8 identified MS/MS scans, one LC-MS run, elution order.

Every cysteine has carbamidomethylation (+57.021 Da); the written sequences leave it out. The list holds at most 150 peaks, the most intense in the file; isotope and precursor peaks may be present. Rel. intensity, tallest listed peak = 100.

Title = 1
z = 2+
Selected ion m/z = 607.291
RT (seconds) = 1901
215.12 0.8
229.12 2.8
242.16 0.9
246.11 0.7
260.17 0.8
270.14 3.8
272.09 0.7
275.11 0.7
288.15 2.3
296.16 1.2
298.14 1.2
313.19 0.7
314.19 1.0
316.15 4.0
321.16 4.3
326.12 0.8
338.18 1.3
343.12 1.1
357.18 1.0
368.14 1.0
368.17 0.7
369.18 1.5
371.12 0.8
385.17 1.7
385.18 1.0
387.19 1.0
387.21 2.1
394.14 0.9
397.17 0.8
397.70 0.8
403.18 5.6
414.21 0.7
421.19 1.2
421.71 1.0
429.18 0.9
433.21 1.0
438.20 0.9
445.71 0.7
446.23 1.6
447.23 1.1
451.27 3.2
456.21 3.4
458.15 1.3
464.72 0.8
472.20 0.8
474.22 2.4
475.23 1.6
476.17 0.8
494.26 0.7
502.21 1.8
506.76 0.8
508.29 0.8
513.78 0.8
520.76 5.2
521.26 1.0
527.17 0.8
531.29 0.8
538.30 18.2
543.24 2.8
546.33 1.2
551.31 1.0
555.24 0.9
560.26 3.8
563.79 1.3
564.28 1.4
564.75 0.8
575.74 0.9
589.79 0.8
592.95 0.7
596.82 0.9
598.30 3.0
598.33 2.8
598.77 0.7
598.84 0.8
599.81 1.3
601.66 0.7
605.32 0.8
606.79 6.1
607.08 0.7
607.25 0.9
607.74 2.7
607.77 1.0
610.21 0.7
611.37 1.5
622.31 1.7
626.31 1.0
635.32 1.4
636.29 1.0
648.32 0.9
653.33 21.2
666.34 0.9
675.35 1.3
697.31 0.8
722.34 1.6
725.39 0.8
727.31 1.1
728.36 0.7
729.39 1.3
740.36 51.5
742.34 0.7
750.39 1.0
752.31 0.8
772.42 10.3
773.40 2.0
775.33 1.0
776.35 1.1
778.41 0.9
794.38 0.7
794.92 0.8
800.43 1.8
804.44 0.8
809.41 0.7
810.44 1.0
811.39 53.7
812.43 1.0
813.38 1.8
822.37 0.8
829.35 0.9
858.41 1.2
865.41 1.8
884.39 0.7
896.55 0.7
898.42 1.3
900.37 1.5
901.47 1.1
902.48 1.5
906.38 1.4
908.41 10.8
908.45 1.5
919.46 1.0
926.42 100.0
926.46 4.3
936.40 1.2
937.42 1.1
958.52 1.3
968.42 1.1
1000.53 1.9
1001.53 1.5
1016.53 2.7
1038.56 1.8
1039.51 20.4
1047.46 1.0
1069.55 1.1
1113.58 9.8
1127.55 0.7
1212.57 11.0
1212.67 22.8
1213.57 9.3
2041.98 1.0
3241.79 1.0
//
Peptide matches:
1. SSIDASDSIYR (prob. 0.99)
Formula: C50H80N14O21
Theoretical neutral mass: 1212.5622 Da
Intensity explained: 61%
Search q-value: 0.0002
Ions assigned: y8 926.42, y7 811.39, y6 740.36, y5 653.33, y9 1039.51, y4 538.30, y8-H2O 908.41, prec 1213.57, b4 403.18, y2-NH3 321.16, int. SID 316.15, b3-H2O 270.14, b5-H2O 456.21, y3 451.27, b6-H2O 543.24, b5 474.22, b3 288.15, b4-H2O 385.17, y6-H2O 722.34, y5-H2O 635.32, y2 338.18, y5-NH3 636.29, int. SIDA 387.19, prec-NH3^2 598.77

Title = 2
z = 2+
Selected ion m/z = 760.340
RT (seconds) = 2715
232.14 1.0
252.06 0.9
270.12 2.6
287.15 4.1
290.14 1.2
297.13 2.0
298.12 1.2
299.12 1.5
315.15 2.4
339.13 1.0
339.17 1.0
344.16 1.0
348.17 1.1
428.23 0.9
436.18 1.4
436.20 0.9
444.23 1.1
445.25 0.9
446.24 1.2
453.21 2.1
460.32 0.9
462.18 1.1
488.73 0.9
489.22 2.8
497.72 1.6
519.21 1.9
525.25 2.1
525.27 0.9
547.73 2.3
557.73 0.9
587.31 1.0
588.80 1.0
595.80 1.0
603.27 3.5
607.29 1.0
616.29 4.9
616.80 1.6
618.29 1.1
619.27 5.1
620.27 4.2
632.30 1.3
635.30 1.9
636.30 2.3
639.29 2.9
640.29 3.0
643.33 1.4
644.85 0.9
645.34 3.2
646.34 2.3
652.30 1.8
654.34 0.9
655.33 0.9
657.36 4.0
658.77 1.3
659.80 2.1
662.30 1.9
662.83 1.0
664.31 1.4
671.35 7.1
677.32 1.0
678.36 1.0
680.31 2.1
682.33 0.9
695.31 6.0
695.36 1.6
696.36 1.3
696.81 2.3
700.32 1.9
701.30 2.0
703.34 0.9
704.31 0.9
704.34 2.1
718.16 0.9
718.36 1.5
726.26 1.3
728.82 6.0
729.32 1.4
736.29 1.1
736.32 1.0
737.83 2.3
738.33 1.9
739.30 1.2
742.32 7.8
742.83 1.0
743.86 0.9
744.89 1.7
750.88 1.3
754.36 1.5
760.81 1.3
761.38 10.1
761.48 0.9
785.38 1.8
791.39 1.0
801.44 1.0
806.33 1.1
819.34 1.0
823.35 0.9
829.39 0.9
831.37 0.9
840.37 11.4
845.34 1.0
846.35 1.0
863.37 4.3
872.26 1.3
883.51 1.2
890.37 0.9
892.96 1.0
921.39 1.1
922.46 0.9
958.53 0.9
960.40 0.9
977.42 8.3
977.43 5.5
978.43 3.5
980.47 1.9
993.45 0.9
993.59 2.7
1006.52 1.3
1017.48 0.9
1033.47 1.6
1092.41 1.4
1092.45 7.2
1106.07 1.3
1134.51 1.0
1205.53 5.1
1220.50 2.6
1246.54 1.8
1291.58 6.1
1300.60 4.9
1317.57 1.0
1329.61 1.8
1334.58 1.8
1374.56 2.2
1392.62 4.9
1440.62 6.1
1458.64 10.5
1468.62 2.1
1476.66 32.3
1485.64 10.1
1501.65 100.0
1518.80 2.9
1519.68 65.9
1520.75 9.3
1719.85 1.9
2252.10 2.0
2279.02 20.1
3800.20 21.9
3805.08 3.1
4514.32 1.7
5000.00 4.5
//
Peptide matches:
1. QWLDHSNWYDR (prob. 0.90)
Formula: C69H90N20O20
Theoretical neutral mass: 1518.6640 Da
Intensity explained: 24%
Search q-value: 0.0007
Ions assigned: prec 1519.68, y6 840.37, y7 977.42, y8 1092.45, y9 1205.53, b7-H2O 863.37, a2 287.15, y9^2 603.27, y7 13C 978.43, y4 639.29, y7^2 489.22, b2 315.15, b5 680.31, y3 453.21, b4-H2O 525.25, b2-H2O 297.13, b5-H2O 662.30, y3-NH3 436.18, b2-NH3 298.12, y5-NH3 736.32, b3 428.23, y7-NH3 960.40, y6-NH3 823.35

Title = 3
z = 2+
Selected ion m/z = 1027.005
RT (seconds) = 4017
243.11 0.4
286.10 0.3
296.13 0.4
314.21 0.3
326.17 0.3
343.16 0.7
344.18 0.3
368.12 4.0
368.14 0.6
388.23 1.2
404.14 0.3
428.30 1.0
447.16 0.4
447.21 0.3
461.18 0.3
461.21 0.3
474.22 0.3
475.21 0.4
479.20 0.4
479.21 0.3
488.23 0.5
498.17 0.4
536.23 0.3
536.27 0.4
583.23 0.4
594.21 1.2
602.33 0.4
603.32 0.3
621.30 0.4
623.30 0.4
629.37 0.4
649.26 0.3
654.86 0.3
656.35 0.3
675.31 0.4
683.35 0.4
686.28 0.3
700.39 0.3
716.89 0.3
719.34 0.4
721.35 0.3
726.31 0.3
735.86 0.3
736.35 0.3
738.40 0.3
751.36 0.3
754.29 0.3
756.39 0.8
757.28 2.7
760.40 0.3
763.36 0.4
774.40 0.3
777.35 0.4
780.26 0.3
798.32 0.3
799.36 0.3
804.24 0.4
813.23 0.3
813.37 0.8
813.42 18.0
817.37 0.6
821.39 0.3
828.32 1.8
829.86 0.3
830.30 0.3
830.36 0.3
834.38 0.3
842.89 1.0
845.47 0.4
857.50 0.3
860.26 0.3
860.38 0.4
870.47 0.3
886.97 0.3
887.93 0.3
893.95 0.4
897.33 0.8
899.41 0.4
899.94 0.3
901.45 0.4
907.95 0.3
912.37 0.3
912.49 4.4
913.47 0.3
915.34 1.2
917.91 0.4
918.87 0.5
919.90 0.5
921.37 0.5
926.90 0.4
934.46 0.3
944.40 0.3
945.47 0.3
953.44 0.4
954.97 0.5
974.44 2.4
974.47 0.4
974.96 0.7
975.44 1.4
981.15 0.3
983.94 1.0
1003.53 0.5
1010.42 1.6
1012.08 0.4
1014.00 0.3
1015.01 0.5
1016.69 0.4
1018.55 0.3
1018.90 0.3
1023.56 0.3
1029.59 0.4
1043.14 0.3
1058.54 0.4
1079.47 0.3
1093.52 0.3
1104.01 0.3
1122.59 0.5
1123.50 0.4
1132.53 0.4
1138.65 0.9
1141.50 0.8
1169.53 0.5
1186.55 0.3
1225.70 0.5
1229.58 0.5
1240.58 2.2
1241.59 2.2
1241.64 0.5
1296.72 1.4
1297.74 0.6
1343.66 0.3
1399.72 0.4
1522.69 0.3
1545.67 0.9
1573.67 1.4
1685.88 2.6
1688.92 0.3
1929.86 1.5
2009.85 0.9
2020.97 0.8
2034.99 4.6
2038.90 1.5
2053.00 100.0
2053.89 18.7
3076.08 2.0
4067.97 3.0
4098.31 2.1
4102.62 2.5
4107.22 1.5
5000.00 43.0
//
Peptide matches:
1. DHDPEYASILVPNVDNVR (prob. 0.90)
Formula: C89H137N25O31
Theoretical neutral mass: 2051.9912 Da
Intensity explained: 53%
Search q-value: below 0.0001
Ions assigned: prec 2053.00, y7 813.42, y8 912.49, b3 368.12, b6 757.28, y15 1685.88, b11 1240.58, b11 13C 1241.59, b7 828.32, b9-H2O 1010.42, y12 1296.72, b8 915.34, b5 594.21, y3 388.23, y10 1138.65, b8-H2O 897.33, b10 1141.50, y12 13C 1297.74, y11 1225.70, b4-H2O 447.16, y5 602.33, b10-H2O 1123.50

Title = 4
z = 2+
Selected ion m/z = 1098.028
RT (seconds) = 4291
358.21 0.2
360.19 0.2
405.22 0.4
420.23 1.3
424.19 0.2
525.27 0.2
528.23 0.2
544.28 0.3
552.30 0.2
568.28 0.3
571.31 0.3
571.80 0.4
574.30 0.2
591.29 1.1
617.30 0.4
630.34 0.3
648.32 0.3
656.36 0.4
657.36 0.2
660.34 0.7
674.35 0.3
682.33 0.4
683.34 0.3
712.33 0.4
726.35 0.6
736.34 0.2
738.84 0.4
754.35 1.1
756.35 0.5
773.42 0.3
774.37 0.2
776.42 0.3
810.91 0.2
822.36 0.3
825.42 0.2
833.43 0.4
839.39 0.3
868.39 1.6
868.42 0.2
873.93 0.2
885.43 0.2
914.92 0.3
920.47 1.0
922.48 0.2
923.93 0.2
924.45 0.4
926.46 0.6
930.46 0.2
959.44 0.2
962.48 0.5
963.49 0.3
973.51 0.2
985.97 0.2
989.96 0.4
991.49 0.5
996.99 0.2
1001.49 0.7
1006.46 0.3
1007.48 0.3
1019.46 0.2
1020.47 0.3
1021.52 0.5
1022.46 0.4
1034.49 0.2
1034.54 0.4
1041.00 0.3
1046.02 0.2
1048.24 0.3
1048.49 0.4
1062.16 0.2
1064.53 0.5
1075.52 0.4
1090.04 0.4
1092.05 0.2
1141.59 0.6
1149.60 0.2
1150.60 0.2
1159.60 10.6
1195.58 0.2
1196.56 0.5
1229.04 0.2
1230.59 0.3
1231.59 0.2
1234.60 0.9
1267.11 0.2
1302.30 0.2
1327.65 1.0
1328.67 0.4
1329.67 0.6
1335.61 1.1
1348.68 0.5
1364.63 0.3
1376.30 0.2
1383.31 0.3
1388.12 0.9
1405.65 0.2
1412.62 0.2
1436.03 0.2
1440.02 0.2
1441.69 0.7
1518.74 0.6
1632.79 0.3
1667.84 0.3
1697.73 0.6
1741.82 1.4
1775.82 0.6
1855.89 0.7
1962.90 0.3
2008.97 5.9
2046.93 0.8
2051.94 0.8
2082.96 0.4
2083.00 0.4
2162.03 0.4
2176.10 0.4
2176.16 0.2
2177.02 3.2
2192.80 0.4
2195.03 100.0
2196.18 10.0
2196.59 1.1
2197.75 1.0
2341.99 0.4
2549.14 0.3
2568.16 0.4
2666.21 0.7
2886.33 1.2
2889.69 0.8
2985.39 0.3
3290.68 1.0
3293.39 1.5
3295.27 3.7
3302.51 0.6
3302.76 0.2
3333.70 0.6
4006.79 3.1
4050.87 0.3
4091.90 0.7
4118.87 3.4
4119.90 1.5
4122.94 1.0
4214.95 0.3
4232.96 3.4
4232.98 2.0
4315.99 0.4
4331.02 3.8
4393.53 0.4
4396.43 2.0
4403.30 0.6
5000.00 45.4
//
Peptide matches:
1. GEPGLHYNPYFSGGWIAMAK (prob. 0.90)
Formula: C103H143N25O27S
Theoretical neutral mass: 2194.0306 Da
Intensity explained: 46%
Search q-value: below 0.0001
Ions assigned: prec 2195.03, y18 2008.97, b8 868.39, y15 1741.82, y4 420.23, b6 591.29, b7 754.35, y12 1327.65, y9 920.47, y13 1441.69, b16 1775.82, y8 833.43, b14^2 738.84, y7 776.42, b17-H2O^2 914.92, y11 1230.59, y10-H2O^2 525.27, y11 13C 1231.59, b17^2 923.93, b7-H2O 736.34

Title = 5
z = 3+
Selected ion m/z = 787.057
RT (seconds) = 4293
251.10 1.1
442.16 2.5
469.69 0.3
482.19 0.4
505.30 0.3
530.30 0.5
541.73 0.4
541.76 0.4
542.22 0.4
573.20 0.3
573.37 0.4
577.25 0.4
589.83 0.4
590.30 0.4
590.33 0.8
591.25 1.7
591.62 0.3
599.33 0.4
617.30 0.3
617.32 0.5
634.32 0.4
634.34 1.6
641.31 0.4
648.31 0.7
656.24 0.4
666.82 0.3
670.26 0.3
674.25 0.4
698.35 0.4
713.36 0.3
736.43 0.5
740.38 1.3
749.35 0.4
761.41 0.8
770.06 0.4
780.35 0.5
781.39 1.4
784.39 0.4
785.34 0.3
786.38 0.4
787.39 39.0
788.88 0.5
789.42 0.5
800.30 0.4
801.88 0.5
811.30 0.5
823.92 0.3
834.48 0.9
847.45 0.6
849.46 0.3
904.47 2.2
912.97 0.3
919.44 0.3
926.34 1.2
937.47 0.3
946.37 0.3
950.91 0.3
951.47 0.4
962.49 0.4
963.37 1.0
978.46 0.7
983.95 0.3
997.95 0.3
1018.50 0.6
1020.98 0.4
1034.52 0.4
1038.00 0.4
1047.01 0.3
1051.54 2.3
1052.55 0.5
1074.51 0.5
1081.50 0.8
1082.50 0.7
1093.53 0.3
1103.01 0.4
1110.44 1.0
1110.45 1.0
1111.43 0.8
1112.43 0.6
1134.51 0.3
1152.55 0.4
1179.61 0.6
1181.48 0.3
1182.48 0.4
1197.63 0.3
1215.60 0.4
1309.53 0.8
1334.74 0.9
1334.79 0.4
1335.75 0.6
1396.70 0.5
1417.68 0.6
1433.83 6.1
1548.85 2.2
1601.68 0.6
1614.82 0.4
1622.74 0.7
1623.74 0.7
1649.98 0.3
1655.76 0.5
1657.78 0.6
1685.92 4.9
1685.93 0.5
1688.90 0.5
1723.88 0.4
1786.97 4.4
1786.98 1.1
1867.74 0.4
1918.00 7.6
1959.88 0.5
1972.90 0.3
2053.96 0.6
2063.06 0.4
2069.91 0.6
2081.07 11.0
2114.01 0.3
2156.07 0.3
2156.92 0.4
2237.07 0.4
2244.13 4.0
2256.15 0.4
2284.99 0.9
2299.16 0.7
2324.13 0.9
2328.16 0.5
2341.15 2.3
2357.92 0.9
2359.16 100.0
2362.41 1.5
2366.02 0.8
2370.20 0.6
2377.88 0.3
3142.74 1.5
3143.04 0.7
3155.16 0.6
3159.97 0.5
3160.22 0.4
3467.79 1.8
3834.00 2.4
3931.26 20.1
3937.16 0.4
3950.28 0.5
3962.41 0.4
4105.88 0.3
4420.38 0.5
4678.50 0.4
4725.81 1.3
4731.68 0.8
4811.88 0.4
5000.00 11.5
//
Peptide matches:
1. DYYMTHDVRPPFTYATLIR (prob. 0.90)
Formula: C109H159N27O30S
Theoretical neutral mass: 2358.1467 Da
Intensity explained: 51%
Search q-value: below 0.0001
Ions assigned: prec 2359.16, y17 2081.07, y16 1918.00, y12 1433.83, y14 1685.92, y15 1786.97, y18 2244.13, b3 442.16, y13 1548.85, b9^2 591.25, prec-NH3^3 781.39, b7 926.34, a2 251.10, b17-H2O 2053.96, y6 736.43, b6 811.30, b5 674.25, y17-H2O 2063.06, y10^2 589.83, y5 573.37, b5-H2O 656.24, b4 573.20

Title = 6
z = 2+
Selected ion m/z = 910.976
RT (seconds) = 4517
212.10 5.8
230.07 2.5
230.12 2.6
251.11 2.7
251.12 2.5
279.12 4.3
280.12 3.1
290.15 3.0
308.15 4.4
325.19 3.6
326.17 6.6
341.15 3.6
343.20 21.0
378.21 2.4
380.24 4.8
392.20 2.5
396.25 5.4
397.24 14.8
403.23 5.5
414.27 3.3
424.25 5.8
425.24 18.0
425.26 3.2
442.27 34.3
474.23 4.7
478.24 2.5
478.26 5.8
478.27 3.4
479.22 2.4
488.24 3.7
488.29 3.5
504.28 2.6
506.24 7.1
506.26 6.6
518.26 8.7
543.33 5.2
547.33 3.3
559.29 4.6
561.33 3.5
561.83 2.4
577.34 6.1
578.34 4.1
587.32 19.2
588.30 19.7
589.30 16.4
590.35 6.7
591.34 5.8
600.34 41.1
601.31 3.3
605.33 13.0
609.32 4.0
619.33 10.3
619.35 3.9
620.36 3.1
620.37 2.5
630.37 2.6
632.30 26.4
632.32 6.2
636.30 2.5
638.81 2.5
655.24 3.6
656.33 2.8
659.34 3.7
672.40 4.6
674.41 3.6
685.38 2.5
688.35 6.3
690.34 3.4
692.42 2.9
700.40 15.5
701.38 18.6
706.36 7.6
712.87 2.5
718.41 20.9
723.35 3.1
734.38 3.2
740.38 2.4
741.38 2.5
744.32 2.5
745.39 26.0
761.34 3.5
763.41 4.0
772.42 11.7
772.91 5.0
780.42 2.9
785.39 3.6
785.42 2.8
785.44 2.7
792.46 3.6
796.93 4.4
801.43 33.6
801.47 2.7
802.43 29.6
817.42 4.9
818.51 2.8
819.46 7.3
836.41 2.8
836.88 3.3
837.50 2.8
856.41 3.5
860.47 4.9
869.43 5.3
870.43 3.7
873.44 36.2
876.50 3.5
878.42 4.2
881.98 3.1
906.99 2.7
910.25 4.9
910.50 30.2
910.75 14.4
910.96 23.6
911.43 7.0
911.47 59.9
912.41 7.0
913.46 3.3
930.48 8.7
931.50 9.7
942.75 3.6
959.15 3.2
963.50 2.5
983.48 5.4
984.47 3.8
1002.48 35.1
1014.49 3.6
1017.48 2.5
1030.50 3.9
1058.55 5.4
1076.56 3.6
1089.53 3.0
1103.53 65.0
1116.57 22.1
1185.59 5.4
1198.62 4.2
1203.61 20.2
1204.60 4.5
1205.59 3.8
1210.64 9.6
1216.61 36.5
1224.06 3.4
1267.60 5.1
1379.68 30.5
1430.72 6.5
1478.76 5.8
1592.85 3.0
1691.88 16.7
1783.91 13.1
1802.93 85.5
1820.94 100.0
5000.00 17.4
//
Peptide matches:
1. QTLVYITEQLNDLDR (prob. 0.99)
Formula: C79H129N21O28
Theoretical neutral mass: 1819.9316 Da
Intensity explained: 42%
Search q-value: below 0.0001
Ions assigned: prec 1820.94, y9 1103.53, y10 1216.61, y7 873.44, y8 1002.48, b4 442.27, y11 1379.68, y5 632.30, y6 745.39, b3 343.20, b6 718.41, b5-NH3 588.30, b5-H2O 587.32, b6-NH3 701.38, b4-NH3 425.24, b6-H2O 700.40, b5 605.33, y4 518.26, b7 819.46, b3-NH3 326.17, y12 1478.76, b2-H2O 212.10, b4-H2O 424.25, y3 403.23, b9-H2O 1058.55, y10-H2O 1198.62, b3-H2O 325.19, b9 1076.56, y7-NH3 856.41, y11^2 690.34, a4 414.27, b4-H2O 13C 425.26, y2 290.15, int. YIT 378.21
Likely co-fragmented peptide: MFIGGLSWQTTPENLK, charge 2, m/z 911.47; its peaks: b2 279.12, b5 506.24, y5 600.34, b6 619.33, b7 706.36, y7 802.43, y9 1116.57, y10 1203.61, y13 1430.72

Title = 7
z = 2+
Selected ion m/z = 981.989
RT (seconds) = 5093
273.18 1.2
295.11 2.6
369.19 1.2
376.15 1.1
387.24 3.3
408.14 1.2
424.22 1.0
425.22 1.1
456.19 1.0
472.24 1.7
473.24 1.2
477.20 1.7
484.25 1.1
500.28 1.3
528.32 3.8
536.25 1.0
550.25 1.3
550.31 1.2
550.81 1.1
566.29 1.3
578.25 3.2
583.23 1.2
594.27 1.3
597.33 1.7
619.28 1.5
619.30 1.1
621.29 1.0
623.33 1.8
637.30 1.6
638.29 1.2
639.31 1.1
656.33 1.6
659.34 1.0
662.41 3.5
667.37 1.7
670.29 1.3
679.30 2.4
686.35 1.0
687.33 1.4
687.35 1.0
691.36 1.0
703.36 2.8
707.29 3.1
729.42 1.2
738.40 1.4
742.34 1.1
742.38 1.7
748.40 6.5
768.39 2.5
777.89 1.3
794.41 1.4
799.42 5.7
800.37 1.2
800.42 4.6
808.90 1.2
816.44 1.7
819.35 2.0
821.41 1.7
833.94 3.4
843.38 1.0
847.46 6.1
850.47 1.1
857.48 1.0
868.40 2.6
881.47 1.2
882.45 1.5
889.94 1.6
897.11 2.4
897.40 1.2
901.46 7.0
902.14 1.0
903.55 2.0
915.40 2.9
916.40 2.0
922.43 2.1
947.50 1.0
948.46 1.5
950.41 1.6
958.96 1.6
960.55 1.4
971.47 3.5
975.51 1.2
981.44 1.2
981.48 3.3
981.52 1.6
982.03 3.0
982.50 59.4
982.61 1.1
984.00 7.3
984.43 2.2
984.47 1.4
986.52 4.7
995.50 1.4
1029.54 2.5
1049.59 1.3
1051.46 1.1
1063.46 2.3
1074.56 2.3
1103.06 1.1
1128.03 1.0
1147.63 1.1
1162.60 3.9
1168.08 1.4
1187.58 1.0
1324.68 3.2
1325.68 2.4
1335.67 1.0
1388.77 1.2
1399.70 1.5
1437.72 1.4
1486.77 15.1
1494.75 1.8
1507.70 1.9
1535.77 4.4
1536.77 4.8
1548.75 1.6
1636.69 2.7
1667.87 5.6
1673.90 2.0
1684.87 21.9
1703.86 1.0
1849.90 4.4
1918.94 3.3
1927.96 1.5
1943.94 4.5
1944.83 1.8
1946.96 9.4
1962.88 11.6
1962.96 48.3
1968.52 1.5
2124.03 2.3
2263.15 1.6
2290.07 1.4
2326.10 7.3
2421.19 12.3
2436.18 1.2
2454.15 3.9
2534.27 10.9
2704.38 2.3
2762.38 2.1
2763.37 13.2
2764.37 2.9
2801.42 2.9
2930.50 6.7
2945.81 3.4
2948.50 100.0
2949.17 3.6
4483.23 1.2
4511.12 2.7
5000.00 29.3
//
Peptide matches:
1. YDPTPLLTDMIHAAGYGK (prob. 0.90)
Formula: C89H135N21O27S
Theoretical neutral mass: 1961.9557 Da
Intensity explained: 20%
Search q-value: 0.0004
Ions assigned: prec 1962.96, y16 1684.87, y14 1486.77, b8 901.46, y8-NH3 799.42, y16-NH3 1667.87, y8-NH3 13C 800.42, y16-H2O^2 833.94, y7 703.36, b4 477.20, y8 816.44, y15^2 794.41, b6 687.33, y6 566.29, b3 376.15, y13-H2O^2 686.35, y4 424.22, a6 659.34
Likely co-fragmented peptide: YMIQTYDSIVTFDIPR, charge 2, m/z 981.49; its peaks: y4 500.28, b4 536.25, y6 748.40, y7 847.46, b7 915.40, y8 960.55

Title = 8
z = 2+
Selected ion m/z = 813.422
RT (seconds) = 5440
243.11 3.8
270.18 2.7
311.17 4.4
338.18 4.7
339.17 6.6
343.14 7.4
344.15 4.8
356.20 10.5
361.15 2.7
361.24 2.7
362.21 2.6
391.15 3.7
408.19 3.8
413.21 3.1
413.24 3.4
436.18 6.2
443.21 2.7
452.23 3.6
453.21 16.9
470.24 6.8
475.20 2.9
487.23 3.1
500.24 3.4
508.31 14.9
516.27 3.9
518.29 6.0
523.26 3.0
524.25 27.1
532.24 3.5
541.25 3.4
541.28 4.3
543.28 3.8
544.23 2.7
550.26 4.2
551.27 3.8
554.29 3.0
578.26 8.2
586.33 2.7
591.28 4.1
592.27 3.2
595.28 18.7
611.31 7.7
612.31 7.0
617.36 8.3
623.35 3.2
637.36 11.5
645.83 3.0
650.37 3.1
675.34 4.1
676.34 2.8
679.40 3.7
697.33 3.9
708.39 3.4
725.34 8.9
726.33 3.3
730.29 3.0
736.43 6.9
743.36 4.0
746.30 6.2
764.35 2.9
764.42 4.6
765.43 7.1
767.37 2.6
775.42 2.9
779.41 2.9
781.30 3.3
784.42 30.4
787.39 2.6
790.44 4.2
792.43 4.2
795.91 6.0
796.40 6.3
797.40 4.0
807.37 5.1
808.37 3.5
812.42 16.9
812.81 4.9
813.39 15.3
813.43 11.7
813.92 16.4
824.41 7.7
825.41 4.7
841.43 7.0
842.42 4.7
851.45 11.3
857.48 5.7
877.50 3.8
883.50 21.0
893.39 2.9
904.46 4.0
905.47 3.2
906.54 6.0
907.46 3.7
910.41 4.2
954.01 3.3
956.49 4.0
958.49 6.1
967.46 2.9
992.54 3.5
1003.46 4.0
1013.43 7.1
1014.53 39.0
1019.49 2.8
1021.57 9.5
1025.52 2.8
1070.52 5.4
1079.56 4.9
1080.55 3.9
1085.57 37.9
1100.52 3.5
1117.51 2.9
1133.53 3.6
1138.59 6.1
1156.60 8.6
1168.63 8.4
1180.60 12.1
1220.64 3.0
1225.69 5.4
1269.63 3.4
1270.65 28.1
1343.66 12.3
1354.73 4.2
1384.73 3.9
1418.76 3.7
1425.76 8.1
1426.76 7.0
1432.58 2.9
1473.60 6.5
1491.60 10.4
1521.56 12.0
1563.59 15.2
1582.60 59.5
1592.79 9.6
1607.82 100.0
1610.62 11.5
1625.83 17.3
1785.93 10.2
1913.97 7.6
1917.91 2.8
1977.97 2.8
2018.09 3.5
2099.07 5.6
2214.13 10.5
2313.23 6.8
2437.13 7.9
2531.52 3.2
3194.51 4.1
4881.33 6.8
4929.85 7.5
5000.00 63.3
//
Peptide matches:
1. QNINAAMVFEFLTK (prob. 0.99)
Formula: C74H116N18O21S
Theoretical neutral mass: 1624.8283 Da
Intensity explained: 30%
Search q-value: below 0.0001
Ions assigned: y8 1014.53, y9 1085.57, y6 784.42, y11 1270.65, b5-NH3 524.25, y7 883.50, b6-NH3 595.28, prec 1625.83, b4-NH3 453.21, y4 508.31, prec^2 813.43, y5 637.36, b3 356.20, b7-H2O 725.34, y10 1156.60, b8-H2O 824.41, b4 470.24, b3-NH3 339.17, y10-H2O 1138.59, b3-H2O 338.18, b8-H2O 13C 825.41, b5 541.28, b7 743.36, b2 243.11, b4-H2O 452.23, b10-H2O 1100.52, b7-NH3 726.33, int. NINA 413.21, b5-H2O 523.26, y3 361.24

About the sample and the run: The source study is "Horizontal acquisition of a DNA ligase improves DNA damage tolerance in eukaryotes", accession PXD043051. Organism of origin: Adineta vaga. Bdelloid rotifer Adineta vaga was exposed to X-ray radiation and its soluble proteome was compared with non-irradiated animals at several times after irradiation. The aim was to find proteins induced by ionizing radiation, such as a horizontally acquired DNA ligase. Digestion enzyme: trypsin. The mass spectrometer was timsTOF Pro.